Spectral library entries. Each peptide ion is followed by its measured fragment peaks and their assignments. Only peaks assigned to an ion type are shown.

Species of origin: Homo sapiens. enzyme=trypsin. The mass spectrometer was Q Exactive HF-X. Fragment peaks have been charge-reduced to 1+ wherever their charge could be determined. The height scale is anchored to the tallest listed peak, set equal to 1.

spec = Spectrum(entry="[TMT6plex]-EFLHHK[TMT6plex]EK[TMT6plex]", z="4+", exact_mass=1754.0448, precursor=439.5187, mz=[102.06,110.07,120.08,230.17,331.22,359.21,376.28,478.29,487.31,500.32,505.32,506.28,591.37,619.37,756.43,862.58,999.64,1136.70], abundance=[0.044,1.000,0.053,0.547,0.095,0.276,0.254,0.118,0.085,0.276,0.199,0.522,0.115,0.194,0.096,0.430,0.154,0.111], assignment=["imm(E)","imm(H)","imm(F)","cleaved tag","a1","b1","y1","a2","y2-18","y4^2","y2","b2","a3","b3","b4","y3","y4","y5"])
Certainty: 0.99

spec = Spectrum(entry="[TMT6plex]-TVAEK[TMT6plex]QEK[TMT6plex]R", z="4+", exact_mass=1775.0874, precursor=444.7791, mz=[102.06,112.09,175.12,230.17,331.22,501.33,532.38,630.37,959.63,987.63,1115.69,1146.74,1216.74,1244.73,1346.82,1445.89,1776.10], abundance=[0.041,0.021,0.100,0.241,0.055,0.068,0.132,0.035,0.020,0.049,0.040,0.056,0.027,0.052,0.033,0.039,1.000], assignment=["imm(E)","imm(R-17)","y1","cleaved tag","b1","b3","y2","b4","a5","b5","b6","y5","a7","b7","y7","y8","prec"])
Certainty: 0.99

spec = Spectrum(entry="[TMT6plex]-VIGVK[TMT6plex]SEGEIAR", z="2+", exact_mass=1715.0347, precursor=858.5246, mz=[175.12,230.17,246.16,301.24,329.24,359.24,442.32,499.35,545.31,598.41,1118.64,1171.75], abundance=[0.395,1.000,0.048,0.340,0.523,0.146,0.174,0.119,0.259,0.055,0.096,0.083], assignment=["y1","cleaved tag","y2","a1","b1","y3","b2","b3","y5","b4","y8","b7"])
Certainty: 0.99